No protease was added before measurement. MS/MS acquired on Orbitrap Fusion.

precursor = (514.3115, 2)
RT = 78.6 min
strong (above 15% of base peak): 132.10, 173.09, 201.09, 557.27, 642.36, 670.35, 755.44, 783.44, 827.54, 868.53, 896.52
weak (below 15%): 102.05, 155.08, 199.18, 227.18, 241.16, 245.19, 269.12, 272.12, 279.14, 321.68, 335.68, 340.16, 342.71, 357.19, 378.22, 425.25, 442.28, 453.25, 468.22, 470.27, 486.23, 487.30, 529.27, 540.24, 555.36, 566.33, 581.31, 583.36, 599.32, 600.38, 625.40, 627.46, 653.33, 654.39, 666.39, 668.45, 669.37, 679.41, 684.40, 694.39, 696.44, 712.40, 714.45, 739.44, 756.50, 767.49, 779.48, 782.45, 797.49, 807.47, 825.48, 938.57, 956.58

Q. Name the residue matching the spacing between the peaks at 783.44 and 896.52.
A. Peak-to-peak difference 113.08; matches leucine or isoleucine (L/I), residue mass 113.08.

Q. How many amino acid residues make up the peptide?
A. 9 amino acid residues.

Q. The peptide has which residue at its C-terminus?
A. L/I, leucine or isoleucine.

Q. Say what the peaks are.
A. y1+ +I 132.10, y2+ +L 245.19, y5+ +RLL 627.46, y6+ +E 756.50, y7+ +A 827.54, y8+ +E 956.58, b2+ +AE 201.09, b3+ +A 272.12, b5+ +ER 557.27, b5++ 279.14, b6+ +L 670.35, b6++ 335.68, b7+ +L 783.44, b8+ +L 896.52, y2-H2O+ 227.18, y8-H2O+ 938.57, b5-NH3+ 540.24, b6-NH3+ 653.33, a2+ 173.09, a5+ 529.27, a6+ 642.36, a7+ 755.44, a8+ 868.53, int AER 357.19, int AERL 470.27, int EAER 486.23

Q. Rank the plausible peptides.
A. AEAERLLLI (very high, 99%)

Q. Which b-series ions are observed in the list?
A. b2, b3, b5, b6, b7 and b8.

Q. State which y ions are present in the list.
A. y1, y2, y5, y6, y7 and y8.